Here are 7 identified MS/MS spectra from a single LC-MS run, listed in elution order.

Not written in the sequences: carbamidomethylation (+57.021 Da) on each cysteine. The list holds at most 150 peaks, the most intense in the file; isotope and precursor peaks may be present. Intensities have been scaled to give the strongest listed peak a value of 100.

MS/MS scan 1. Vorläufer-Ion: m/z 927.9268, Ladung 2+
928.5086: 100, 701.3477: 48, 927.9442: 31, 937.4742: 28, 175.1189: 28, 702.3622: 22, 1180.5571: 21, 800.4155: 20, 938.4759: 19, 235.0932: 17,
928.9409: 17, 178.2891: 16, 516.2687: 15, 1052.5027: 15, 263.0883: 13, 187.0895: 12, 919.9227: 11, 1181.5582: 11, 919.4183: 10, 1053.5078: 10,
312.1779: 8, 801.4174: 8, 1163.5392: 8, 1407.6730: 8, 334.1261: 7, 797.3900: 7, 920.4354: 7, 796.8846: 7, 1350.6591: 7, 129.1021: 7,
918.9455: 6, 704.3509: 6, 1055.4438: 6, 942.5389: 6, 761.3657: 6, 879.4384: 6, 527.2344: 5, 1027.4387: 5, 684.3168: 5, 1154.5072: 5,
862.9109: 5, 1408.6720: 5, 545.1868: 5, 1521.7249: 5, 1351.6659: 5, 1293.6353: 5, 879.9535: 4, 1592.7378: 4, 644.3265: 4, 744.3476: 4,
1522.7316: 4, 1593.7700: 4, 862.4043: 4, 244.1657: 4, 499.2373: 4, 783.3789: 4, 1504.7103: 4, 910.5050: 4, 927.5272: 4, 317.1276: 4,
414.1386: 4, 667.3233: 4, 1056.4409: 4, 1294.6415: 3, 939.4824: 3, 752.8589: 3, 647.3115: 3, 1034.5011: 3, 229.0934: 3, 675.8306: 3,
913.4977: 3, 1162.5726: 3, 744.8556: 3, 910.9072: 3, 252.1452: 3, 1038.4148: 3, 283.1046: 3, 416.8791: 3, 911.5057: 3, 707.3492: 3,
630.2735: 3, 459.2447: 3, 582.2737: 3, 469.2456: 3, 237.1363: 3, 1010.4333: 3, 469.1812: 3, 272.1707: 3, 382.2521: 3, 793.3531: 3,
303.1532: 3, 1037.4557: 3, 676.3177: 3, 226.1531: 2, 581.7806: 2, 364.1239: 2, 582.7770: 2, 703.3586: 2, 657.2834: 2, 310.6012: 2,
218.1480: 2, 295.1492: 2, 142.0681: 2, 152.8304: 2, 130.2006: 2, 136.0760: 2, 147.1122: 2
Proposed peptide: MMANGGIQDHVGQGFHR 99%
Modified residues: none | Calculated mass: 1853.8414 Da | Matched intensity: 58%
Explained peaks:
ion	m/z
y1	175.1189
int(NGG)	229.0934
a2	235.0932
int(HV)	237.1363
b2	263.0883
y2-NH3	295.1492
y2	312.1779
int(MAN)	317.1276
b3	334.1261
y3	459.2447
y8^2	469.2456
y4-NH3	499.2373
y4	516.2687
b6-NH3	545.1868
y10-H2O^2	581.7806
y10-NH3^2	582.2737
y10-NH3^2 M+1	582.7770
y5	644.3265
b7-H2O	657.2834
y12-NH3^2	667.3233
y12^2	675.8306
y6-NH3	684.3168
y6	701.3477
y13^2	704.3509
y14-NH3^2	752.8589
y14^2	761.3657
y7-NH3	783.3789
y15^2	796.8846
y15^2 M+1	797.3900
y7	800.4155
y7 M+1	801.4174
y16^2	862.4043
y16^2 M+1	862.9109
precursor-NH3^2	919.4183
precursor-NH3^2 M+1	919.9227
y8	937.4742
y8 M+1	938.4759
y8 M+2	939.4824
a10	1027.4387
y9-H2O	1034.5011
b10-NH3	1038.4148
y9	1052.5027
y9 M+1	1053.5078
b10	1055.4438
b10 M+1	1056.4409
b11	1154.5072
y10-NH3	1163.5392
y10	1180.5571
y10 M+1	1181.5582
y11	1293.6353
y11 M+1	1294.6415
y12	1350.6591
y12 M+1	1351.6659
y13	1407.6730
y13 M+1	1408.6720
y14-NH3	1504.7103
y14	1521.7249
y14 M+1	1522.7316

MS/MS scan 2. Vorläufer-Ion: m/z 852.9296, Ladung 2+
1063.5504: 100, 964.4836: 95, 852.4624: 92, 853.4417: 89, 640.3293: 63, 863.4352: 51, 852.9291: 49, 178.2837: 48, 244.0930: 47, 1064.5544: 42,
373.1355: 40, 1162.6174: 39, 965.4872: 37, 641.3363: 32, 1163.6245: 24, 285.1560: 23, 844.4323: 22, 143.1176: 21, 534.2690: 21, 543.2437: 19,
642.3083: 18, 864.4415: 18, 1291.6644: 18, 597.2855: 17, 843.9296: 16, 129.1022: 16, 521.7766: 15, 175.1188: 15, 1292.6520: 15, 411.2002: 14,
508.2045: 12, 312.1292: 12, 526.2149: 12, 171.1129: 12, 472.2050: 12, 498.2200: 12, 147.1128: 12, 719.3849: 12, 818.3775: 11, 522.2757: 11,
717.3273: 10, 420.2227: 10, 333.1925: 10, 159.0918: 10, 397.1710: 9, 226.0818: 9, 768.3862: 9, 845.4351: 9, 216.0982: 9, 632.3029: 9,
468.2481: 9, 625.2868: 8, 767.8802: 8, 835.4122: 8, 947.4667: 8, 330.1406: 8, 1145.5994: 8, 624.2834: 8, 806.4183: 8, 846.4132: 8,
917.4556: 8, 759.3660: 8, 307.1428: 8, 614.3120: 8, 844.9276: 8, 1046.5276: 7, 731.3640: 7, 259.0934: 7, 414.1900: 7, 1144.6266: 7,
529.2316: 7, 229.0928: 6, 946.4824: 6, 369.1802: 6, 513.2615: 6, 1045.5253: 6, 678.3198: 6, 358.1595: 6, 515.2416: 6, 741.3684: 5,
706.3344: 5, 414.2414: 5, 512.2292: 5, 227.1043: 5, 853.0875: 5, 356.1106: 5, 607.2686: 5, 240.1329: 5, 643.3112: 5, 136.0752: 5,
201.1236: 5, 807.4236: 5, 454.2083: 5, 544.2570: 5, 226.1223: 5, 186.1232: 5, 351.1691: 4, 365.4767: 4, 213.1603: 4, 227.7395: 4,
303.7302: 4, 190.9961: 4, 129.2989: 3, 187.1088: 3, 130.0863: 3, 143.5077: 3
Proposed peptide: GLNEEVVTGSGKNSWK 99%
Modified residues: none | Calculated mass: 1703.8479 Da | Matched intensity: 60%
Explained peaks:
ion	m/z
y1-H2O	129.1022
y1-NH3	130.0863
a2	143.1176
y1	147.1128
imm(W)	159.0918
b2	171.1129
int(GK)	186.1232
int(VT)	201.1236
int(NE-CO)	216.0982
int(NE-H2O)	226.0818
int(NE)	244.0930
int(EE)	259.0934
b3	285.1560
y2	333.1925
int(EEV)	358.1595
int(NEE)	373.1355
b4-NH3	397.1710
y3	420.2227
int(NEEV)	472.2050
b5-NH3	526.2149
y4	534.2690
b5	543.2437
a6	614.3120
b6-NH3	625.2868
b6	642.3083
b6 M+1	643.3112
b14-NH3^2	678.3198
y6	719.3849
b7	741.3684
y14-NH3^2	759.3660
y14^2	767.8802
y14^2 M+1	768.3862
y7	806.4183
y7 M+1	807.4236
precursor-H2O^2	843.9296
precursor-H2O^2 M+1	844.4323
precursor-H2O^2 M+2	844.9276
precursor-H2O^2 M+3	845.4351
y8-NH3	846.4132
precursor^2	852.9291
y8	863.4352
y8 M+1	864.4415
y9-H2O	946.4824
y9-NH3	947.4667
y9	964.4836
y9 M+1	965.4872
y10-NH3	1046.5276
y10	1063.5504
y10 M+1	1064.5544
y11-H2O	1144.6266
y11-NH3	1145.5994
y11	1162.6174
y11 M+1	1163.6245
y12	1291.6644

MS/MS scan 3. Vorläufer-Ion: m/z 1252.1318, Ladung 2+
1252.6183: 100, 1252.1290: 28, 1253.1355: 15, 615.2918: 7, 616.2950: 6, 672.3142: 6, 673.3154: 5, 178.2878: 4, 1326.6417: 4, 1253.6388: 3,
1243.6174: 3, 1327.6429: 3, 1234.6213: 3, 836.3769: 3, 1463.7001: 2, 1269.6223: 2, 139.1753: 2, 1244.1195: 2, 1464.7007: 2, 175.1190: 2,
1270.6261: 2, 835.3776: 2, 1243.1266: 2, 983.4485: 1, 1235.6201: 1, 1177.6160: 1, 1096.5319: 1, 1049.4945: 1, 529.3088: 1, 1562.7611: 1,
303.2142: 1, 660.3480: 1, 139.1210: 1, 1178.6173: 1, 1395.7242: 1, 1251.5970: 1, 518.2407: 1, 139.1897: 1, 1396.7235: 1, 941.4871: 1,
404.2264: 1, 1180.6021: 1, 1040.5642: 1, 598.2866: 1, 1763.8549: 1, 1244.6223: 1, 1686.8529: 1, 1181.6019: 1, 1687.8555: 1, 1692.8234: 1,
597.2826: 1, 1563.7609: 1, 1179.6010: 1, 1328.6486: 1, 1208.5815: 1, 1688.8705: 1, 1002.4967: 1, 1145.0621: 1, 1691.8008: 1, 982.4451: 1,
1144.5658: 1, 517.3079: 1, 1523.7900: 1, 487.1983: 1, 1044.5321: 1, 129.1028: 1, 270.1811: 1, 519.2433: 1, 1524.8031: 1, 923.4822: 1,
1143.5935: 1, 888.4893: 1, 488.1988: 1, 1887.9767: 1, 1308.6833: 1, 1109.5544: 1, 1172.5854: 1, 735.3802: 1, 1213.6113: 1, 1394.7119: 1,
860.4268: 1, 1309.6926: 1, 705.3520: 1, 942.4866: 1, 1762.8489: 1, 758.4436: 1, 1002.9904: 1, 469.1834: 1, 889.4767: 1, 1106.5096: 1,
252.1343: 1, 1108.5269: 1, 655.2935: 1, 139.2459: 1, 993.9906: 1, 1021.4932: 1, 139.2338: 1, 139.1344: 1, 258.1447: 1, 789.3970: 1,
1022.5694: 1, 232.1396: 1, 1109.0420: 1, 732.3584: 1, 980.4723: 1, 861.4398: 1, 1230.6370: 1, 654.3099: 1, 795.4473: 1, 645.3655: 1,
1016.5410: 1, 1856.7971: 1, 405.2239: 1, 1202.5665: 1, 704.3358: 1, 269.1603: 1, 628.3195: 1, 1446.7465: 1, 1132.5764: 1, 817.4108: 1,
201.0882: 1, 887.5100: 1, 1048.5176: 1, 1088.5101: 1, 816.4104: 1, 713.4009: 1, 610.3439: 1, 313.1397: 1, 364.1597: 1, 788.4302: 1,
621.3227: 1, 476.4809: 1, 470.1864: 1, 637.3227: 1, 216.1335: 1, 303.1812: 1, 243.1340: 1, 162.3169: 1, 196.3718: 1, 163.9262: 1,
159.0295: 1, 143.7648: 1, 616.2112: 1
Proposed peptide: VGTLEQLAEVHGPPQSAEMPEKR 99%
Modified residues: none | Calculated mass: 2502.2537 Da | Matched intensity: 28%
Explained peaks:
ion	m/z
a2	129.1028
y1	175.1190
int(GPP)	252.1343
b3	258.1447
y2	303.2142
y4	529.3088
b6	628.3195
y5	660.3480
y13^2	732.3584
y6	789.3970
y7	860.4268
b9-H2O	923.4822
b9	941.4871
b9 M+1	942.4866
y18-NH3^2	993.9906
y18^2	1002.4967
y18^2 M+1	1002.9904
b10-H2O	1022.5694
b10	1040.5642
y10	1172.5854
b11	1177.6160
b11 M+1	1178.6173
b12	1234.6213
b12 M+1	1235.6201
precursor-H2O^2	1243.1266
precursor-NH3^2	1243.6174
precursor-NH3^2 M+1	1244.1195
precursor-NH3^2 M+2	1244.6223
precursor^2	1252.1290
y11	1269.6223
y11 M+1	1270.6261
y12	1326.6417
y12 M+1	1327.6429
y12 M+2	1328.6486
y13	1463.7001
y13 M+1	1464.7007
y14	1562.7611
y14 M+1	1563.7609
y15	1691.8008
y16	1762.8489
y16 M+1	1763.8549

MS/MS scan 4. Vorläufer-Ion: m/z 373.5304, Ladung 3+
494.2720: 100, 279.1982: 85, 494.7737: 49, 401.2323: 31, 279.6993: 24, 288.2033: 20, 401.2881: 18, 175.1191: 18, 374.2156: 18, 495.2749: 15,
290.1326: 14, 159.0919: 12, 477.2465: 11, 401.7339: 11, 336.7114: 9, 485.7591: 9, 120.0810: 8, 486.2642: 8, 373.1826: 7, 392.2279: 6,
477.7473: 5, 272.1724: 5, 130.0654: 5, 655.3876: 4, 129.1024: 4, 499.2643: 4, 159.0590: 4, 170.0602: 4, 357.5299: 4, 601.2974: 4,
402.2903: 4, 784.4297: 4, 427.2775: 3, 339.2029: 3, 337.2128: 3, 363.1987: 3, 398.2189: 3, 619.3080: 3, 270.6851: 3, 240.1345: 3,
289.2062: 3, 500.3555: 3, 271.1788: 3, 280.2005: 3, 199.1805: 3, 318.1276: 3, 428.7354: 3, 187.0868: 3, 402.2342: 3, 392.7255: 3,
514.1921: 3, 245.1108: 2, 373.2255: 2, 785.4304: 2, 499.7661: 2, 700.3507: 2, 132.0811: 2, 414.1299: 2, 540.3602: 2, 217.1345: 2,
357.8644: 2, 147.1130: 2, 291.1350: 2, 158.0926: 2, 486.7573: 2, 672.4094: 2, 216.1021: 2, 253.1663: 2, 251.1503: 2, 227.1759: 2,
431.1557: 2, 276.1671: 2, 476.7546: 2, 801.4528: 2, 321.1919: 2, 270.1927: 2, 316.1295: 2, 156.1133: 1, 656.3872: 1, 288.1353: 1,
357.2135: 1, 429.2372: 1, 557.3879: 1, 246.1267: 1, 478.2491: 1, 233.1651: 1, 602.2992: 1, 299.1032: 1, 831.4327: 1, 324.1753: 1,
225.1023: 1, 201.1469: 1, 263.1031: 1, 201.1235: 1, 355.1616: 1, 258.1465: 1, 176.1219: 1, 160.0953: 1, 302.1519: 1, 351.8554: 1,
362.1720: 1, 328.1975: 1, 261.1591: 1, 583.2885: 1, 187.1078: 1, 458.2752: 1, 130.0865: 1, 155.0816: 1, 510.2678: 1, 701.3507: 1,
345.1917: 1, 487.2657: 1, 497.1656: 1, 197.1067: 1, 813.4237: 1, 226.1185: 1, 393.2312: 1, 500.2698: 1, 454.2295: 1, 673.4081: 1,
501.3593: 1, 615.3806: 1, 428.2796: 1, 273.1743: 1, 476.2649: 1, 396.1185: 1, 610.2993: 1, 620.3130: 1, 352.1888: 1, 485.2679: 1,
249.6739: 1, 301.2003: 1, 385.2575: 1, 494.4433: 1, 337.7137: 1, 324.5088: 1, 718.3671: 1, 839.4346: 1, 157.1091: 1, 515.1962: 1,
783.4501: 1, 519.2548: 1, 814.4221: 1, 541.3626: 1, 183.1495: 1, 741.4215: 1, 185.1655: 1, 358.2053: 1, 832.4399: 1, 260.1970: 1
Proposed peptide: MWEDLRLR 99%
Modified residues: none | Calculated mass: 1117.5702 Da | Matched intensity: 68%
Explained peaks:
ion	m/z
y1-H2O	157.1091
y1-NH3	158.0926
imm(W)	159.0919
imm(W) M+1	160.0953
y1	175.1191
y1 M+1	176.1219
y2-H2O	270.1927
y4-NH3^2	270.6851
y2-NH3	271.1788
y4^2	279.1982
y4^2 M+1	279.6993
y4^2 M+2	280.2005
int(WE-CO)	288.1353
y2	288.2033
y2 M+1	289.2062
a2	290.1326
a2 M+1	291.1350
int(WE)	316.1295
b2	318.1276
y5-NH3^2	328.1975
y5^2	336.7114
y5^2 M+1	337.2128
y5^2 M+2	337.7137
y6-H2O^2	392.2279
y6-H2O^2 M+1	392.7255
y6-H2O^2 M+2	393.2312
y6^2	401.2323
y6^2 M+1	401.7339
y6^2 M+2	402.2342
y3-NH3	427.2775
y3-NH3 M+1	428.2796
int(WED)	431.1557
y7-H2O^2	485.2679
y7-NH3^2	485.7591
y7-NH3^2 M+1	486.2642
y7^2	494.2720
y7^2 M+1	494.7737
y7^2 M+2	495.2749
y4-NH3	540.3602
y4-NH3 M+1	541.3626
y4	557.3879
y5-NH3	655.3876
y5-NH3 M+1	656.3872
y5	672.4094
y5 M+1	673.4081
y6-H2O	783.4501
y6-NH3	784.4297
y6-NH3 M+1	785.4304
y6	801.4528

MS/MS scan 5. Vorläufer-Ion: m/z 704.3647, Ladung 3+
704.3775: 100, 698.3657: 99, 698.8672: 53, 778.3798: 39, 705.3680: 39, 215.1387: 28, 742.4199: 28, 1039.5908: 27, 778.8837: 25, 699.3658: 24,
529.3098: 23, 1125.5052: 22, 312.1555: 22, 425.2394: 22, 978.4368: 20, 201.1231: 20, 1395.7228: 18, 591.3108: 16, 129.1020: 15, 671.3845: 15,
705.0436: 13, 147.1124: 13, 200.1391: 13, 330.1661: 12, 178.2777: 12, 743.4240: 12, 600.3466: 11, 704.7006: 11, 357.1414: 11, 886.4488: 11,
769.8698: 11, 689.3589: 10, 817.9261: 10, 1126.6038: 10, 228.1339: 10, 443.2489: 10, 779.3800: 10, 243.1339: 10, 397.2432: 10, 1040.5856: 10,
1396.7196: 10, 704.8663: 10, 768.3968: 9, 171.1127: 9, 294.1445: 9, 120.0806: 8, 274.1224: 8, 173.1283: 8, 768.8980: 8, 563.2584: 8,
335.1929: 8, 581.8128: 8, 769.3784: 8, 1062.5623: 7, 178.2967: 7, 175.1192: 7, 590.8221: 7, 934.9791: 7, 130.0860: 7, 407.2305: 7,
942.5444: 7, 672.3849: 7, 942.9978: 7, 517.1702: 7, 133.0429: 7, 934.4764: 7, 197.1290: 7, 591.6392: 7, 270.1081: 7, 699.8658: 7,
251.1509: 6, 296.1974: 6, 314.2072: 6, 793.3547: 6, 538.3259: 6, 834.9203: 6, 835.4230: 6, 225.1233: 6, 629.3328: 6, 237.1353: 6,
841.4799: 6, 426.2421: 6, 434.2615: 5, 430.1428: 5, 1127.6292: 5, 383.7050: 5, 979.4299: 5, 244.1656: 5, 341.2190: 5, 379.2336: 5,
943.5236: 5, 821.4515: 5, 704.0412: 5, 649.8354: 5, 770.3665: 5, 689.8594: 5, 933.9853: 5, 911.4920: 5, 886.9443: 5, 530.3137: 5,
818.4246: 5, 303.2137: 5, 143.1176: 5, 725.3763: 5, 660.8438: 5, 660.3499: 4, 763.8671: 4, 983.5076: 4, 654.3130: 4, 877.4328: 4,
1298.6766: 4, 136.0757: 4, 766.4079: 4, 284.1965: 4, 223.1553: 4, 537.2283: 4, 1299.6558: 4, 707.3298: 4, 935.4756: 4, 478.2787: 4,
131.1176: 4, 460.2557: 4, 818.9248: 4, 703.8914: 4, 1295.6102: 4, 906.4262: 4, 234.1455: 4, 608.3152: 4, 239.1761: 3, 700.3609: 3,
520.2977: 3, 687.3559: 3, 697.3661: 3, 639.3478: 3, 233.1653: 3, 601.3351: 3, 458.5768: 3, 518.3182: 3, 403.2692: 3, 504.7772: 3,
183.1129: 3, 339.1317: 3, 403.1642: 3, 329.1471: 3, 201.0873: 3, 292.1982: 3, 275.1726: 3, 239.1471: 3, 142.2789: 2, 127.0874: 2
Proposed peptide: ELSLLCPGDSPTVAAAPERK 99%
Modified residues: only the fixed ones | Calculated mass: 2110.0729 Da | Matched intensity: 51%
Explained peaks:
ion	m/z
y1-H2O	129.1020
y1-NH3	130.0860
imm(C(cam))	133.0429
int(VA-CO)	143.1176
y1	147.1124
int(VA)	171.1127
int(LS-CO)	173.1283
int(LS-H2O)	183.1129
int(LS)	201.1231
a2	215.1387
b2-H2O	225.1233
b2	243.1339
int(PGD)	270.1081
int(LC)	274.1224
int(LSL-H2O)	296.1974
y2	303.2137
b3-H2O	312.1555
int(LSL)	314.2072
b3	330.1661
int(PGDS)	357.1414
b4-H2O	425.2394
b4-H2O M+1	426.2421
b4	443.2489
y10^2	520.2977
y4	529.3098
y4 M+1	530.3137
b5-H2O	538.3259
y5	600.3466
y13^2	649.8354
y6	671.3845
y6 M+1	672.3849
y14-H2O^2	689.3589
y14-H2O^2 M+1	689.8594
y14^2	698.3657
y14^2 M+1	698.8672
y14^2 M+2	699.3658
y14^2 M+3	699.8658
y7	742.4199
y7 M+1	743.4240
y15-H2O^2	769.3784
y15-NH3^2	769.8698
y15-NH3^2 M+1	770.3665
y15^2	778.3798
y15^2 M+1	778.8837
y15^2 M+2	779.3800
y16^2	834.9203
y16^2 M+1	835.4230
y9	942.5444
y10	1039.5908
y10 M+1	1040.5856
y13	1298.6766
y14	1395.7228
y14 M+1	1396.7196

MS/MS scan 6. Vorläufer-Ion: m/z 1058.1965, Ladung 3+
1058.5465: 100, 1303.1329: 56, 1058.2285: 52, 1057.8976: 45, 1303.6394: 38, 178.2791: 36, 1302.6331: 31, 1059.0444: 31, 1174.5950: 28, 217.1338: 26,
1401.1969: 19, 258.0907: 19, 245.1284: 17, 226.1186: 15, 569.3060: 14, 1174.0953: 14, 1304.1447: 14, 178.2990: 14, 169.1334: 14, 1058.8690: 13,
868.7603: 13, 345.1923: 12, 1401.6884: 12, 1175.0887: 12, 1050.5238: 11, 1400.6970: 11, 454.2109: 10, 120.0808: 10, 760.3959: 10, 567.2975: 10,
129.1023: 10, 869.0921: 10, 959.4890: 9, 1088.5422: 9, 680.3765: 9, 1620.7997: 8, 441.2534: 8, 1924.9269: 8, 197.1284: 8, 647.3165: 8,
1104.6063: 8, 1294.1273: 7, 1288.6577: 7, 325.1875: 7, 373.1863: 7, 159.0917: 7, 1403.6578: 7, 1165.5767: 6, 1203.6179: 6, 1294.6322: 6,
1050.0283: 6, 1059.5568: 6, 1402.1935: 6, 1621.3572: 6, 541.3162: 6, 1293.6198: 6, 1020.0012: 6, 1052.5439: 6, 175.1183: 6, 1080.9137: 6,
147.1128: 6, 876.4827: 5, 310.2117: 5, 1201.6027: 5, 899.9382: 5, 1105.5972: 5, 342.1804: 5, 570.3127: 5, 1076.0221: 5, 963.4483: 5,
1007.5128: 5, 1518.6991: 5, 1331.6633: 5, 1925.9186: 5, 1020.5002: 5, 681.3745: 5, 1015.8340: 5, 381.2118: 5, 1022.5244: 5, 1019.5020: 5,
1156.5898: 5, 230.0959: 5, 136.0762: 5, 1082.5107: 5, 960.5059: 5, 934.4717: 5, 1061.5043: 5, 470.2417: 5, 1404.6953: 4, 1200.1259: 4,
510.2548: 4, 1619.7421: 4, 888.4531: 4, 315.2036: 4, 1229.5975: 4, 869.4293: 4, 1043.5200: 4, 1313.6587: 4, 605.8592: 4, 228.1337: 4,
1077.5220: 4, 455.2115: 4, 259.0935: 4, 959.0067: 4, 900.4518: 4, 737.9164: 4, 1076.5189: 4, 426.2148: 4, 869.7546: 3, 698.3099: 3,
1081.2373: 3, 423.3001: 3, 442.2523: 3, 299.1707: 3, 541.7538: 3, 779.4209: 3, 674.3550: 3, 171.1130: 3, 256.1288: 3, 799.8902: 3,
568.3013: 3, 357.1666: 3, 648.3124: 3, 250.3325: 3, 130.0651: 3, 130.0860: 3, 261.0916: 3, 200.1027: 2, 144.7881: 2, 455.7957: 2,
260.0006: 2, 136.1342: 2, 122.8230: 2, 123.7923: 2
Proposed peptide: GAPFPVPCPVLLGTFTDDSLEAQLHEYAK 99%
Modified residues: only the fixed ones | Calculated mass: 3171.5587 Da | Matched intensity: 44%
Explained peaks:
ion	m/z
imm(F)	120.0808
y1-H2O	129.1023
y1-NH3	130.0860
imm(Y)	136.0762
y1	147.1128
b3	226.1186
int(PVL)	310.2117
int(PFP)	342.1804
a4	345.1923
b4	373.1863
y3	381.2118
int(PVPC)	454.2109
int(PVPC) M+1	455.2115
b5	470.2417
y4	510.2548
a6	541.3162
int(PCPVL)	567.2975
int(PCPVL) M+1	568.3013
b6	569.3060
b6 M+1	570.3127
y5	647.3165
int(PCPVLL)	680.3765
int(PCPVLL) M+1	681.3745
y6	760.3959
y7	888.4531
y8	959.4890
y18^2	1019.5020
y18^2 M+1	1020.0012
y18^2 M+2	1020.5002
b10	1022.5244
y19^2	1076.0221
y19^2 M+1	1076.5189
y9	1088.5422
y21-NH3^2	1165.5767
y21^2	1174.0953
y21^2 M+1	1174.5950
y21^2 M+2	1175.0887
y10	1201.6027
y11	1288.6577
y23-H2O^2	1293.6198
y23-H2O^2 M+1	1294.1273
y23-H2O^2 M+2	1294.6322
y23^2	1302.6331
y23^2 M+1	1303.1329
y23^2 M+2	1303.6394
y23^2 M+3	1304.1447
y25^2	1400.6970
y25^2 M+1	1401.1969
y25^2 M+2	1401.6884
y25^2 M+3	1402.1935
y12	1403.6578
y13	1518.6991
y14	1619.7421
y17	1924.9269
y17 M+1	1925.9186

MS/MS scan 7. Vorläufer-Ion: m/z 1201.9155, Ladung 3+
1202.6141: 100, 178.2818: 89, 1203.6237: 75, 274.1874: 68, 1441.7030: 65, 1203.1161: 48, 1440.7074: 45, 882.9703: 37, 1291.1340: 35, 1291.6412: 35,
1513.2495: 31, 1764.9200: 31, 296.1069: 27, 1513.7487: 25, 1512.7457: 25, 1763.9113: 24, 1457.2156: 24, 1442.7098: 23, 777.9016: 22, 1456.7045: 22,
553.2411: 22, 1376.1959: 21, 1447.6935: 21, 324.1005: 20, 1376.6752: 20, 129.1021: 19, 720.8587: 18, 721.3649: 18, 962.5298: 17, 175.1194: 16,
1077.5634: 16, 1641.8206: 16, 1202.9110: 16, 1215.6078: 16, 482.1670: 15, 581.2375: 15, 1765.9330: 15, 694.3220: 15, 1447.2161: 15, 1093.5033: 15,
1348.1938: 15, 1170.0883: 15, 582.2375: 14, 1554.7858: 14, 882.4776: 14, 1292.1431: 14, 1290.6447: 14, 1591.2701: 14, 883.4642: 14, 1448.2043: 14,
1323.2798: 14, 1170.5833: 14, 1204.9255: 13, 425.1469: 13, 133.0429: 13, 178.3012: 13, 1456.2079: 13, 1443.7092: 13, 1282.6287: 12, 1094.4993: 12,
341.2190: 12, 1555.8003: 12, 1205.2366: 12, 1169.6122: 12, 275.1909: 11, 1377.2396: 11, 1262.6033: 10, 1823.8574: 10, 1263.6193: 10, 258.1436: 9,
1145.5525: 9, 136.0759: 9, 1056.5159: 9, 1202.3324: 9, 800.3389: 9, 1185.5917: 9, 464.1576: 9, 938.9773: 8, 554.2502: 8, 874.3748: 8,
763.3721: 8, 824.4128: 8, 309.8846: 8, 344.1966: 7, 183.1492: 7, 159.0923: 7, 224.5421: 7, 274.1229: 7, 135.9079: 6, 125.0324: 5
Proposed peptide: CYTGVLCGLGWNSATEAPILPEHDIELAFDVR 90%
Modified residues: only the fixed ones | Calculated mass: 3602.7174 Da | Matched intensity: 34%
Explained peaks:
ion	m/z
a1	133.0429
imm(Y)	136.0759
imm(W)	159.0923
y1	175.1194
int(TGV)	258.1436
y2	274.1874
y2 M+1	275.1909
a2	296.1069
b2	324.1005
b3	425.1469
b4-H2O	464.1576
b4	482.1670
a5	553.2411
b5	581.2375
b6	694.3220
y12^2	720.8587
y12^2 M+1	721.3649
y15^2	882.4776
y8	962.5298
y9	1077.5634
y23^2	1290.6447
y12	1440.7074
y12 M+1	1441.7030
y12 M+2	1442.7098
y12 M+3	1443.7092
y26-NH3^2	1447.2161
y15	1763.9113
y15 M+1	1764.9200
y15 M+2	1765.9330

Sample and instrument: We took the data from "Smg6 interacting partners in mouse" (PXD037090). Origin (species): Mus musculus. The study asks how the NMD endonuclease SMG6 acts in male germ cells and whether it links to the chromatoid body and the piRNA pathway. Testis lysates from adult mice were immunoprecipitated with anti-SMG6, anti-SMG7 or rabbit IgG control, and the bound proteins were identified by mass spectrometry. Adult mouse testis lysate in nondenaturing buffer; IP with anti-SMG6, anti-SMG7 or rabbit IgG on Dynabeads Protein G; washed; nanoLC (C18, 30 min gradient) Orbitrap MS with HCD data-dependent acquisition. Conditions of this sample: material: chromatoid body from testis; genotype: control (Smg6 floxed, Ngn3-Cre negative); extract: DDX4 immunoprecipitation (chromatoid body isolation). The digesting enzyme was trypsin. Note that the data were acquired on LTQ Orbitrap Elite with HCD fragmentation.